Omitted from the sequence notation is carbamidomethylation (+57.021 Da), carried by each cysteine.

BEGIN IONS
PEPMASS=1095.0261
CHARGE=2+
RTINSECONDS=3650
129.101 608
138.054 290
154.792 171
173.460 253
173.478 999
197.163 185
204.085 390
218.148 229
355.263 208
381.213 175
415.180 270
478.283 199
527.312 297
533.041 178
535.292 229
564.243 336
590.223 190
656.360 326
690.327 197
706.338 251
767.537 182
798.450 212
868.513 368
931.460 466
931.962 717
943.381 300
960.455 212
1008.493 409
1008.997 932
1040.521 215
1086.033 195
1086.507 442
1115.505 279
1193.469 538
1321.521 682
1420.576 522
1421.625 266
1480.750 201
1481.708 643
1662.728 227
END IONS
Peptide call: KIIGDELVQSYSYEGCEAK (high, 90%)
Modifications: only the fixed ones
Elemental formula: C95H149N23O34S
Calculated mass: 2188.0358 Da
Intensity explained: 33%
Bonds covered: 7 of 18
Observed mass: 2188.038 Da
Annotation:
129.101,y1-H2O+
218.148,y2+
415.180,int IGDE
527.312,b5+
564.243,y5+
656.360,b6+
868.513,b8+
943.381,y8+
1086.507,prec-NH3++
1193.469,y10+
1321.521,y11+
1662.728,y14+

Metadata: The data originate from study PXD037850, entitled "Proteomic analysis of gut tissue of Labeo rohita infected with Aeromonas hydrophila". Species of origin: Labeo rohita. Recorded for this sample: material: intestine tissue; treatment: vehicle (PBS injection); time: 48 hours post infection. Digest: trypsin. Peptides were fragmented with HCD and the spectra were recorded on Orbitrap Fusion.